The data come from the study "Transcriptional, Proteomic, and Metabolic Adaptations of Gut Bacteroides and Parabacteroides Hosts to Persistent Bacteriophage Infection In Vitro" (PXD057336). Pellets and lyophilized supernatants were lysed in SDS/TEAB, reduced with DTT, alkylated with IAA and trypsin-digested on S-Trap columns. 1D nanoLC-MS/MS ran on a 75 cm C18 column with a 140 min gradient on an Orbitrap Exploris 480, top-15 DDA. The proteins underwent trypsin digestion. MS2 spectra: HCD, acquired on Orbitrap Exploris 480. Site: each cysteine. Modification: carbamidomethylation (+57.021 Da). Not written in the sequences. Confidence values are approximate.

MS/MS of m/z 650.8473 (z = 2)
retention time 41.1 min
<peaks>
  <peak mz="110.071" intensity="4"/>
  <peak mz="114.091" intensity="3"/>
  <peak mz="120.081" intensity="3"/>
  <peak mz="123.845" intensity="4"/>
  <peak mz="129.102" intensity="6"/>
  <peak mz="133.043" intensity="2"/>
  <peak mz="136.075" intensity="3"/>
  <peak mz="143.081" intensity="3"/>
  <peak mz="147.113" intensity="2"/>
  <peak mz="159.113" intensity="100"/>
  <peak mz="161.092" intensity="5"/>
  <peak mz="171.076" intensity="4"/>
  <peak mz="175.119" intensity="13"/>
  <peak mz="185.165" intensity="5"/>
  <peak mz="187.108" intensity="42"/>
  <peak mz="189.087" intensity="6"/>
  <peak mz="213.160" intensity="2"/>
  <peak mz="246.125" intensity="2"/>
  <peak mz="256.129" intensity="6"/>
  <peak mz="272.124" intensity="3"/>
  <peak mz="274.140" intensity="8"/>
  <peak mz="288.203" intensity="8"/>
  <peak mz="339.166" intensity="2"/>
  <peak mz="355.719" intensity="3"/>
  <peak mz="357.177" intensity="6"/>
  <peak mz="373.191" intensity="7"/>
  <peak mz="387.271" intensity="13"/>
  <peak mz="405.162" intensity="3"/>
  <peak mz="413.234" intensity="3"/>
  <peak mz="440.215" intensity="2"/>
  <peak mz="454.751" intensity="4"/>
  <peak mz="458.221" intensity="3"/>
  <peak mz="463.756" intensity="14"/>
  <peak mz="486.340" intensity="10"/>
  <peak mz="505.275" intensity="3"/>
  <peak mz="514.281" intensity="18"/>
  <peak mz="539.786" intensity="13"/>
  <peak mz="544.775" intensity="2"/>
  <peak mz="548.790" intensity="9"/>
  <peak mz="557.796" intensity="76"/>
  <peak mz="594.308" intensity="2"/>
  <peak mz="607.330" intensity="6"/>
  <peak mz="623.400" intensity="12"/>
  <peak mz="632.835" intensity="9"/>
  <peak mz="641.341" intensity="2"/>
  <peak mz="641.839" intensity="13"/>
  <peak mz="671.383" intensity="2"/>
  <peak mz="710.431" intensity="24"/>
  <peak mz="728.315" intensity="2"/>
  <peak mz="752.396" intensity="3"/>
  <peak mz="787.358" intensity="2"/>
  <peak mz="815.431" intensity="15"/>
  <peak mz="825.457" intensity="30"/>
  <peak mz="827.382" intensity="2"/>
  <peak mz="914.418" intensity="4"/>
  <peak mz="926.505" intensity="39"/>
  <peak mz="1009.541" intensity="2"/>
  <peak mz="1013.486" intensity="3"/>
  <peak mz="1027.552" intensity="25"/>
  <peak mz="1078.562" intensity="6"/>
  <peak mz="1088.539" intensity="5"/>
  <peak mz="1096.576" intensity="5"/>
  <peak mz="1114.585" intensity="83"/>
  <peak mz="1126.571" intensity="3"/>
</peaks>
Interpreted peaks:
110.071: H immonium
159.113: a(2)
161.092: int(ST-28)
171.076: int(ST-18)
175.119: y(1)
185.165: int(VL-28)
187.108: b(2)
189.087: int(ST)
213.160: int(VL)
256.129: b(3)-18
274.140: b(3)
288.203: y(2)
355.719: y(6)^2+
357.177: b(4)-18
387.271: y(3)
405.162: int(STTD)
413.234: y(7)^2+
454.751: y(8)-18^2+
458.221: b(5)-18
463.756: y(8)^2+
486.340: y(4)
505.275: y(9)-18^2+
514.281: y(9)^2+
548.790: y(10)-18^2+
557.796: y(10)^2+
607.330: y(11)^2+
623.400: y(5)
641.839: prec-18^2+
710.431: y(6)
825.457: y(7)
914.418: b(9)
926.505: y(8)
1009.541: y(9)-18
1013.486: b(10)
1027.552: y(9)
1096.576: y(10)-18
1114.585: y(10)
1126.571: b(11)
Candidate sequences:
#1 SVSTTDSHVVLR - 99%
Calculated monoisotopic mass: 1299.6783 Da; Precursor error: +1.4 ppm; Matched intensity: 85%; Bonds covered: 11 of 11; Protein's organism: Bacteroides intestinalis; Order not fixed by the main ion series: none